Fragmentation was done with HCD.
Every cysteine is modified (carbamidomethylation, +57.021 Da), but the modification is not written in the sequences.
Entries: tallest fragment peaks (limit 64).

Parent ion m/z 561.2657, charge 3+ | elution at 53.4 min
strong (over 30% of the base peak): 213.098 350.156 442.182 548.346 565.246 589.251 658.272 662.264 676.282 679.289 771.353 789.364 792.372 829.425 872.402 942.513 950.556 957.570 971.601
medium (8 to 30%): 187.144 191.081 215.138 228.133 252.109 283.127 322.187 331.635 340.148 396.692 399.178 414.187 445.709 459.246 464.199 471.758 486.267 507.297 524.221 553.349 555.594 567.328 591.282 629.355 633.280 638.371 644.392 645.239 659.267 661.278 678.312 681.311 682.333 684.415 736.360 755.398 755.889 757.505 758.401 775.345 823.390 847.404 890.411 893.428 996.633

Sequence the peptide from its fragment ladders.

The precursor is at m/z 561.2657, its charge is 3+, and its neutral mass is 1680.775 Da.

y ladder as read from the C-terminus, with water plus a proton (19.018) as the base:
y2 213.098: +194.080 = a gap that fits G + H (order open)
y3 350.156: +137.058 = H
y4 464.199: +114.043 = N
y5 565.246: +101.047 = T
y6 679.289: +114.043 = N
y7 792.372: +113.083 = L/I
y8 893.428: +101.056 = T
Whole peptide (MH+) minus the last y ion: 788.35 = residues left unassigned

Here is the b series, read from the N-terminus and starting from a proton (1.007):
b1 191.081: +190.074 = F with the terminal +43.01
b3 442.182: +251.101 = a gap that fits H + N (order open)
b4 589.251: +147.069 = F
b5 676.282: +87.031 = S
b6 789.364: +113.082 = L/I
b7 890.411: +101.047 = T

Sequence with mass gaps: (carb)-F<251.101>FSLTLNTNH<194.080>. I and L are not distinguished.

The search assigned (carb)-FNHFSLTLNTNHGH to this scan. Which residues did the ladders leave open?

251.101: NH, 251.102 by calculation
194.080: GH, 194.080 by calculation
Its calculated mass is 1680.776 Da, and the precursor gives 1680.775.

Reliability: very high, 99%
Annotation:
213.098  y2+
350.156  y3+
464.199  y4+
565.246  y5+
283.127  y5++
679.289  y6+
340.148  y6++
792.372  y7+
396.692  y7++
893.428  y8+
191.081  b1+
442.182  b3+
589.251  b4+
676.282  b5+
789.364  b6+
890.411  b7+
445.709  b7++
661.278  y6-H2O+
662.264  y6-NH3+
331.635  y6-NH3++
775.345  y7-NH3+
658.272  b5-H2O+
771.353  b6-H2O+
872.402  b7-H2O+
414.187  a3+
555.594  precursor-NH3+++
187.144  internal LT-CO
215.138  internal LT
228.133  internal LN
252.109  internal NH
399.178  internal NHF